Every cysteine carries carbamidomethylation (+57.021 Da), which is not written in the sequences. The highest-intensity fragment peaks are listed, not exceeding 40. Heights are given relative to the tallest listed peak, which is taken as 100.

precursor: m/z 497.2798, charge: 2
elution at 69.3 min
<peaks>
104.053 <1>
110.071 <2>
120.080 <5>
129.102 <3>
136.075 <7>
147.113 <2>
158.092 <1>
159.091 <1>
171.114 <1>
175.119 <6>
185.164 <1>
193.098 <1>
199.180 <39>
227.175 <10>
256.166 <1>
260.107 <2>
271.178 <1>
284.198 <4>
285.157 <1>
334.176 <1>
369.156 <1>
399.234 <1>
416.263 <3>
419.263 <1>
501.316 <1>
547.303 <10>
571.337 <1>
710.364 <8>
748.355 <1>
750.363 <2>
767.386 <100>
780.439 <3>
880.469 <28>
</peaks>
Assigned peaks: {"175.119": "y1", "416.263": "y3", "547.303": "y4", "710.364": "y5", "767.386": "y6", "880.469": "y7", "227.175": "b2", "284.198": "b3", "158.092": "y1-17", "271.178": "y2-17", "399.234": "y3-17", "750.363": "y6-17", "199.180": "a2", "171.114": "internal LG", "260.107": "internal MQ", "334.176": "internal LGY", "104.053": "immonium M", "136.075": "immonium Y"}
Top hit: ILGYMQLR
Estimated confidence: 0.99
Mods: none | Calculated monoisotopic mass: 992.5477 Da | Precursor error: -2.7 ppm | Cleavages seen: 6 of 7 | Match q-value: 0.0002 | Protein: NADH-ubiquinone oxidoreductase chain 1 (MT-ND1, P03886) | Protein positions: 27-34 | Precursor neutral mass: 992.545 Da | Order not fixed by the main ion series: Q6-L7

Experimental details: This sample is of Homo sapiens origin. Recorded for this sample: material: retinal pigment epithelium, organelle-enriched fraction; clinical group: no AMD (Minnesota Grading System stage 1). Protease: trypsin. Instrument | Orbitrap Fusion Lumos.